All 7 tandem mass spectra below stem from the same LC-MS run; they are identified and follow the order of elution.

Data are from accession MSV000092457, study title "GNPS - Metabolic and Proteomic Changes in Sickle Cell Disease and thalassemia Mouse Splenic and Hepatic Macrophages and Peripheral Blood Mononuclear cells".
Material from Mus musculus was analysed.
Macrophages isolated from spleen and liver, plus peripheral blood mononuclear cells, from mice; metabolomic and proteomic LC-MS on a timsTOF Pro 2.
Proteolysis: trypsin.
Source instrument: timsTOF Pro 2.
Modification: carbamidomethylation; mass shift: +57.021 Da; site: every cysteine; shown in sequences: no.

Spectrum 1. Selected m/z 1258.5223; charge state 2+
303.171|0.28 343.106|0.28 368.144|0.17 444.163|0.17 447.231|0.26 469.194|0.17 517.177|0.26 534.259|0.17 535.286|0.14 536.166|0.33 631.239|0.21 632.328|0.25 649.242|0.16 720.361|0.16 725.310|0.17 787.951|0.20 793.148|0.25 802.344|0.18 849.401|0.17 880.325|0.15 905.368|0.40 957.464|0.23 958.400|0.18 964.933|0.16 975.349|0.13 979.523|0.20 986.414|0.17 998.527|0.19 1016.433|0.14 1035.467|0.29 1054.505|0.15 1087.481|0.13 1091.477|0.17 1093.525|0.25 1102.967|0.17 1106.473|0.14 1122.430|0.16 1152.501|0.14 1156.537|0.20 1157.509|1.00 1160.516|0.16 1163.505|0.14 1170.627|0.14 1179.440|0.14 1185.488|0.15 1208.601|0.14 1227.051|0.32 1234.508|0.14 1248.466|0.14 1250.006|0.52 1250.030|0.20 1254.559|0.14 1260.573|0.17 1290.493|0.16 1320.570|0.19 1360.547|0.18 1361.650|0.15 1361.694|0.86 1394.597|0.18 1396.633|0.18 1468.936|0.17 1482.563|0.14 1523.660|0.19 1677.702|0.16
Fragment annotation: 447.231 -> y4+, 534.259 -> y5+, 536.166 -> b5+, 631.239 -> b6-H2O+, 649.242 -> b6+, 720.361 -> y7+, 849.401 -> y8+, 1035.467 -> y10+, 1122.430 -> b10+, 1163.505 -> y11+, 1179.440 -> b11+, 1248.466 -> b12-H2O+, 1250.006 -> precursor-NH3++, 1320.570 -> y13-NH3+, 1394.597 -> y14+, 1523.660 -> y15+
Candidates, best first:
#1 GTM[Oxidation]DDISQEEGSSQGEESVSGSQR (prob. 90%)
Modified residues: oxidation on M3
Molecular formula: C95H154N30O48S
Error: +1.9 ppm
Explained intensity: 25%
Organism: Mus musculus

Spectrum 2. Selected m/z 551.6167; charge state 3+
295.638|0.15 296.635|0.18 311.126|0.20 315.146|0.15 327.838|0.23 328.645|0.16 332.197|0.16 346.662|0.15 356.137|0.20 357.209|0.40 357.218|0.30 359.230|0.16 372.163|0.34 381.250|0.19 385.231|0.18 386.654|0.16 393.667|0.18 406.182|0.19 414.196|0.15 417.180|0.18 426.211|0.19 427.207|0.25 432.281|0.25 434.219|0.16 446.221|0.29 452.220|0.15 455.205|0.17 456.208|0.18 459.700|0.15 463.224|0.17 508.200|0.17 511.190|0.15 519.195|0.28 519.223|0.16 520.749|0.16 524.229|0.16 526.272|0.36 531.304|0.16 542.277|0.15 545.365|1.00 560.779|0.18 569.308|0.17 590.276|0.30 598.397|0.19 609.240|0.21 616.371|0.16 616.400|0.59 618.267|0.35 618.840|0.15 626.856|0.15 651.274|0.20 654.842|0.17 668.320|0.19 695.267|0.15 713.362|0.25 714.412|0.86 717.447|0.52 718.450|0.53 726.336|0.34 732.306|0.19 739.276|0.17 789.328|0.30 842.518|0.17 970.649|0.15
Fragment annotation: 356.137 -> internal AHM[Oxidation], 357.209 -> internal TALA, 359.230 -> y7++, 372.163 -> b3+, 386.654 -> b7-NH3++, 432.281 -> y4+, 455.205 -> b4-CH4SO+, 459.700 -> b8-H2O++, 519.195 -> b4+, 519.223 -> b9++, 545.365 -> y5+, 590.276 -> a5+, 598.397 -> y6-H2O+, 616.400 -> y6+, 618.267 -> b5+, 717.447 -> y7+, 732.306 -> b6+, 789.328 -> b7+
Candidates, best first:
#1 YAHM[Oxidation]VNGFTALALTK (prob. 99%)
Modified residues: oxidation on M4
Molecular formula: C75H117N19O21S
Error: -6.6 ppm
Explained intensity: 37%
Organism: Mus musculus

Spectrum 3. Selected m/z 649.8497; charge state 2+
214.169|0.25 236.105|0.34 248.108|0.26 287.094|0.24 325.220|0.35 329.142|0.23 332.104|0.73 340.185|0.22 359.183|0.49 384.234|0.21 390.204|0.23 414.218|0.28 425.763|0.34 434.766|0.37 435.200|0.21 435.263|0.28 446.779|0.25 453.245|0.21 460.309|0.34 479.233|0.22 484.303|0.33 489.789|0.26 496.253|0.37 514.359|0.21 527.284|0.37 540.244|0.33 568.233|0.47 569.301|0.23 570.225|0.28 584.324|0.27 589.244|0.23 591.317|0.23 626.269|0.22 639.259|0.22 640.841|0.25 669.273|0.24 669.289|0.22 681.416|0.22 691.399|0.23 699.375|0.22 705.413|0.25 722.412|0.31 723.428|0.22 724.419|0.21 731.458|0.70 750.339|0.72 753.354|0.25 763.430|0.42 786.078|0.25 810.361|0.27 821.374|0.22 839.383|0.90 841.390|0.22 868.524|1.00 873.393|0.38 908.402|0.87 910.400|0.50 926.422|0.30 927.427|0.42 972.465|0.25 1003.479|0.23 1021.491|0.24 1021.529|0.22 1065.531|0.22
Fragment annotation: 332.104 -> b3+, 425.763 -> y8-H2O++, 434.766 -> y8++, 460.309 -> y4+, 484.303 -> y9++, 568.233 -> b5+, 640.841 -> precursor-H2O++, 669.289 -> b6+, 731.458 -> y7+, 750.339 -> b7-H2O+, 821.374 -> b8-H2O+, 839.383 -> b8+, 868.524 -> y8+, 908.402 -> b9-H2O+, 926.422 -> b9+, 1021.491 -> b10-H2O+
Candidates, best first:
#1 DTDVHTVASLLK (prob. 99%)
Modified residues: none
Molecular formula: C56H95N15O20
Error: -2.3 ppm
Explained intensity: 38%
Organism: Mus musculus

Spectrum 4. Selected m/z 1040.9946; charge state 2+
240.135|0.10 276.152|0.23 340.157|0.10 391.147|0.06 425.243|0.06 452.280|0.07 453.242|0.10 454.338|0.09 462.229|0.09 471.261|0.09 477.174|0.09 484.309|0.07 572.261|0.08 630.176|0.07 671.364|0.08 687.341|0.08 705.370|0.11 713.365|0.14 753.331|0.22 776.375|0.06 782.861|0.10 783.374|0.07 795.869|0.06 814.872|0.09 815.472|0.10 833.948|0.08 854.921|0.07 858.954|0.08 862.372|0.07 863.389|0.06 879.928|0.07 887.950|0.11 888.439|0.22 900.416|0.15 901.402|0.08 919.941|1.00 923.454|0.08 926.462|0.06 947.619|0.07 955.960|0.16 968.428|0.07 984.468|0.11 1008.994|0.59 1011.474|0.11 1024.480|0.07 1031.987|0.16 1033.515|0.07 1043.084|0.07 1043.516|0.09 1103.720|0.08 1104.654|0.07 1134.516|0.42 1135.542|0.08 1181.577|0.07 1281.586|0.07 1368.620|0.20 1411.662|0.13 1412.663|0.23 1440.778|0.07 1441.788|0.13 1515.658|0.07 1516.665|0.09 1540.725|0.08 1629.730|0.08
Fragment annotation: 276.152 -> y2+, 340.157 -> b4+, 453.242 -> b5+, 471.261 -> internal PIIM[Oxidation], 572.261 -> y5-H2O+, 713.365 -> b7+, 753.331 -> y6+, 783.374 -> b8-NH3+, 814.872 -> y13++, 900.416 -> y7+, 919.941 -> y15++, 1008.994 -> precursor-CH4SO++, 1031.987 -> precursor-H2O++, 1134.516 -> y9+, 1181.577 -> b11+, 1281.586 -> y10+, 1368.620 -> y11+, 1515.658 -> y12+, 1516.665 -> y12+ iso1
Candidates, best first:
#1 NGAPIIM[Oxidation]SFPHFYQADEK (prob. 99%)
Modified residues: oxidation on M7
Molecular formula: C95H137N23O28S
Error: +1.1 ppm
Explained intensity: 49%
Organism: Mus musculus

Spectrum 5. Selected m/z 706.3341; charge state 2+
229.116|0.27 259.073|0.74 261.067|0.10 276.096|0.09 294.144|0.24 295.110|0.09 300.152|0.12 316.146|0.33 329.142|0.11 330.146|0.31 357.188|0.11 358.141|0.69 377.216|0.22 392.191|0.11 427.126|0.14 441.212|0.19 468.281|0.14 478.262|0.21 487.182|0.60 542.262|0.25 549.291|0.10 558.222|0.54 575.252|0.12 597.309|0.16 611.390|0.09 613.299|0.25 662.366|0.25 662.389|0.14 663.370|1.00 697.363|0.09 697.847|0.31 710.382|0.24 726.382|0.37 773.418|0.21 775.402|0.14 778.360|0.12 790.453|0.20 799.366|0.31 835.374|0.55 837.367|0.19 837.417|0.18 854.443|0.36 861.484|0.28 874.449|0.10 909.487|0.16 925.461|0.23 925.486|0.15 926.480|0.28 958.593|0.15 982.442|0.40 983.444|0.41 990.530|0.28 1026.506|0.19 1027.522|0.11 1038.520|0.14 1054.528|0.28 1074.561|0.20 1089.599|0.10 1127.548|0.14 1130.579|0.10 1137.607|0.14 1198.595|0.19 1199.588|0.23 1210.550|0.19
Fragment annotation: 259.073 -> b2+, 294.144 -> y2+, 300.152 -> internal VEA, 329.142 -> internal EAQ, 330.146 -> a3+, 358.141 -> b3+, 377.216 -> y3-CH4SO+, 441.212 -> y3+, 478.262 -> y4-CH4SO+, 487.182 -> b4+, 542.262 -> y4+, 558.222 -> b5+, 613.299 -> y5+, 662.389 -> y6-CH4SO+, 726.382 -> y6+, 799.366 -> b7+, 837.417 -> y7-NH3+, 854.443 -> y7+, 861.484 -> y8-CH4SO+, 925.486 -> y8+, 1054.528 -> y9+
Candidates, best first:
#1 [Gln->pyro-Glu]-QM[Oxidation]VEAQLATFM[Oxidation]K (prob. 99%)
Modified residues: cyclisation to pyroglutamate on the N-terminus, oxidation on M2 and oxidation on M11
Molecular formula: C61H98N14O20S2
Error: +0.9 ppm
Explained intensity: 42%
Organism: Mus musculus
Likely interfering peptide: SLDLFGCEVTNR/2 at m/z 705.83, with 316.146 -> b3+, 835.374 -> y7+, 982.442 -> y8+, 1210.550 -> y10+

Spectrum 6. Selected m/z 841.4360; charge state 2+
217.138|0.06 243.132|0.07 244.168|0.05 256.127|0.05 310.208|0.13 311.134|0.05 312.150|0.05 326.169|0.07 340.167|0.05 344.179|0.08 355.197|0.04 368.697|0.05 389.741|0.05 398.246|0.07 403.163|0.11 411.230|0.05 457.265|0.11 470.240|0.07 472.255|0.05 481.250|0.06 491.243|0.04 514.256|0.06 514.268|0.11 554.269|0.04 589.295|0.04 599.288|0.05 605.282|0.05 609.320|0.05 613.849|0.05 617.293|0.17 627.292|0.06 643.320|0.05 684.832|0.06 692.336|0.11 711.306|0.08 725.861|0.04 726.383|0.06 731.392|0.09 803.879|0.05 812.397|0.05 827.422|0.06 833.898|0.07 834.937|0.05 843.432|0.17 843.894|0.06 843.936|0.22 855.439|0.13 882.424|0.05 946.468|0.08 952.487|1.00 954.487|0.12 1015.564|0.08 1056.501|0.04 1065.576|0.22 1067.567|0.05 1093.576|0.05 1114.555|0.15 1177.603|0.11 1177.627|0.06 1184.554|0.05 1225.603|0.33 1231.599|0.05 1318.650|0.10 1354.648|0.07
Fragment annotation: 243.132 -> internal LE, 310.208 -> b3-H2O+, 326.169 -> internal TLE-H2O, 344.179 -> internal TLE, 403.163 -> internal LEC, 457.265 -> b4+, 514.268 -> y4+, 599.288 -> b5-H2O+, 617.293 -> b5+, 643.320 -> internal PQNVGF, 725.861 -> y12-NH3++, 827.422 -> b7+, 855.439 -> y7+, 952.487 -> y8+, 1065.576 -> y9+, 1225.603 -> b11+, 1354.648 -> y11+
Candidates, best first:
#1 ITLECLPQNVGFYK (prob. 99%)
Modified residues: only the fixed ones
Molecular formula: C77H120N18O22S
Error: +1.7 ppm
Explained intensity: 47%
Organism: Mus musculus

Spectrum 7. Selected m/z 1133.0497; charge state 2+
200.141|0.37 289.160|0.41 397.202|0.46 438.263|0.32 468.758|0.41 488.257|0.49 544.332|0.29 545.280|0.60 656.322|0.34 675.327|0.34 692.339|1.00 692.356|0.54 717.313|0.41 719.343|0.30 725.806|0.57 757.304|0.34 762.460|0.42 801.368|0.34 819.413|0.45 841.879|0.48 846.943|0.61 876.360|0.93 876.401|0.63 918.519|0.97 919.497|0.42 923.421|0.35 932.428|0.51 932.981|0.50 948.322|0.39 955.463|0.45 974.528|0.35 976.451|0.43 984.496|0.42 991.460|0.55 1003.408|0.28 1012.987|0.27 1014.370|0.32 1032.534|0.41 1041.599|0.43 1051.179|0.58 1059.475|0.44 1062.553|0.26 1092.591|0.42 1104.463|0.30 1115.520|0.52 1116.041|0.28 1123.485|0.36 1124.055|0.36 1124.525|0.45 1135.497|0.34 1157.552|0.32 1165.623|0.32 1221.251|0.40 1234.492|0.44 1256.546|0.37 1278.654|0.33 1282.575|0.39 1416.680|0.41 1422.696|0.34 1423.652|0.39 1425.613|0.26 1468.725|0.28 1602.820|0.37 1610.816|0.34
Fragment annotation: 289.160 -> y2+, 488.257 -> y4+, 545.280 -> y5+, 675.327 -> y6-NH3+, 692.356 -> y6+, 918.519 -> y8+, 1124.055 -> precursor-H2O++, 1124.525 -> precursor-NH3++, 1234.492 -> b10+
Candidates, best first:
#1 WLACQSMDNQILIFGAQNR (prob. 90%)
Modified residues: only the fixed ones
Molecular formula: C98H153N29O29S2
Error: +0.8 ppm
Explained intensity: 17%
Organism: Mus musculus